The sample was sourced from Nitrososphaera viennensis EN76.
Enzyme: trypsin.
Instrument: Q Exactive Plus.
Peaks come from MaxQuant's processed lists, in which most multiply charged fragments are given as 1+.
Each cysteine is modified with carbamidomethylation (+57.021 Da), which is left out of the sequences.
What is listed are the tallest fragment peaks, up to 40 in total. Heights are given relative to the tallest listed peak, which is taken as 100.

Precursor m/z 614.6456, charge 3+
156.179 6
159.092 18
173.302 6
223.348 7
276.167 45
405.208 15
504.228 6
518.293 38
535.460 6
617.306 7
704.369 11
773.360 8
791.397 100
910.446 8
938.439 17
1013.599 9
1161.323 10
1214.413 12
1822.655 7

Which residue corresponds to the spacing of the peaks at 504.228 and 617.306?
A gap of 113.078 fits leucine or isoleucine (L/I), residue mass 113.084.

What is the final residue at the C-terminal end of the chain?
R (arginine).

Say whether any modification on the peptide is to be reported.
No modification to report.

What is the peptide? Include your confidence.
- TRMDLSSFLSWLETR - 99%

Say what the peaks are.
159.09 = Imm-W; 276.17 = y2; 405.21 = y3; 504.23 = b4; 518.29 = y4; 617.31 = b5; 704.37 = y5; 773.36 = b7-H2O; 791.40 = y6; 910.45 = a8; 938.44 = b8

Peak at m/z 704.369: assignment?
The peak at m/z 704.369 is y5: the last 5 residues (WLETR), charge 1+.

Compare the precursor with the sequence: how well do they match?
The mass error is +0.4 ppm, as the calculated m/z is 614.6453.

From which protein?
Uncharacterized protein (NVIE_017750, A0A060HHG0), residues 130 to 144.